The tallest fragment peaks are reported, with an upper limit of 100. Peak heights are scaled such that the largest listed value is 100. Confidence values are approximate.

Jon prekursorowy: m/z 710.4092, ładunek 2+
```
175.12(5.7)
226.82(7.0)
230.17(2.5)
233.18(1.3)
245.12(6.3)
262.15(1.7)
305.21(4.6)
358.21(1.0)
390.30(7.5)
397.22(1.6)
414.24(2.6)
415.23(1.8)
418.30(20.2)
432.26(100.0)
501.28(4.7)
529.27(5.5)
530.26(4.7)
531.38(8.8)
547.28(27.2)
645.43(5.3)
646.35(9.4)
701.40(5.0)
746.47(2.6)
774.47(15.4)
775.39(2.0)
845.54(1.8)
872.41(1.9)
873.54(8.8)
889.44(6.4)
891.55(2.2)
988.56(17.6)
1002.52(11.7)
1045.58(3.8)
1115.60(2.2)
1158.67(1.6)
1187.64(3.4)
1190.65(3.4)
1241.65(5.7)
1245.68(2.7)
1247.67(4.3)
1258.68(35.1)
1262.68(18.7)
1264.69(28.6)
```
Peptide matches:
* [TMTpro]-IINEVN[Deamidated]GISR, probability 99%
PTMs: a TMTpro tag on the N-terminus and deamidation on N6 | Formula: C55[13C]7H107N15[15N]2O20 | Share of listed intensity explained: 70% | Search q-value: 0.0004 | Precursor neutral mass: 1418.804 Da | Residues whose order the peaks leave open: none
Fragment assignments: y1+ 175.12, y2-NH3+ 245.12, y2+ 262.15, cleaved tag 305.21, y3-NH3+ 358.21, a1+ 390.30, y4-H2O+ 414.24, y4-NH3+ 415.23, b1+ 418.30, y4+ 432.26, y5-H2O+ 529.27, y5-NH3+ 530.26, b2+ 531.38, y5+ 547.28, b3+ 645.43, y6+ 646.35, prec-H2O++ 701.40, a4+ 746.47, b4+ 774.47, y7+ 775.39, a5+ 845.54, y8-NH3+ 872.41, b5+ 873.54, y8+ 889.44, b6+ 988.56, y9+ 1002.52, b7+ 1045.58, b8+ 1158.67

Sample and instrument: The peptides come from proteins digested with trypsin. Acquisition instrument: Orbitrap Fusion Lumos.